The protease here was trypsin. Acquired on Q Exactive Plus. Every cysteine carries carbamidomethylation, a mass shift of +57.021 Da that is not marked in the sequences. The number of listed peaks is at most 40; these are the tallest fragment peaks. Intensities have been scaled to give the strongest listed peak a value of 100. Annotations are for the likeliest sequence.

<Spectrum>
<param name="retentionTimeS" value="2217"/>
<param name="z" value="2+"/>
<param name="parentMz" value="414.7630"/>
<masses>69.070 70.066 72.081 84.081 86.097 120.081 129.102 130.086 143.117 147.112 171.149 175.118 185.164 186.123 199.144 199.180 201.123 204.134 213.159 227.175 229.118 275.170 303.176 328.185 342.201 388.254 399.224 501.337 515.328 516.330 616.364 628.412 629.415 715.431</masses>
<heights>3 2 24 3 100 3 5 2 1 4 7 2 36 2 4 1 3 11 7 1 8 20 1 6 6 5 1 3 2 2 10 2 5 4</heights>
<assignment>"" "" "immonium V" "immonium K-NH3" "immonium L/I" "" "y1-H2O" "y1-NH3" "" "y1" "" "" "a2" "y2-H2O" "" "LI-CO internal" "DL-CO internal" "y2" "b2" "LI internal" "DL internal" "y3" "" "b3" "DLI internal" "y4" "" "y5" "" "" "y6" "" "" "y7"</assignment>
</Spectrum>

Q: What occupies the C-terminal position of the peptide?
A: Lysine [K].

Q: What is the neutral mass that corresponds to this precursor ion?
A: From (m/z − 1.00728) × 2 we get 827.511 Da.

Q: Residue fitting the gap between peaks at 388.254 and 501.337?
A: A difference of 113.083 is observed; it matches leucine or isoleucine (L/I), residue mass 113.084.

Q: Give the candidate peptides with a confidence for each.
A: IVDLIAGK
P(correct): 0.99

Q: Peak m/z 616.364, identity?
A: mz=616.364; ion=y6; description=the last 6 residues (DLIAGK), charge 1+

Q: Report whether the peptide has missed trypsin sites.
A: No.

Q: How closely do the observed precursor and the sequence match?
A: -0.2 ppm, based on a calculated m/z of 414.7631.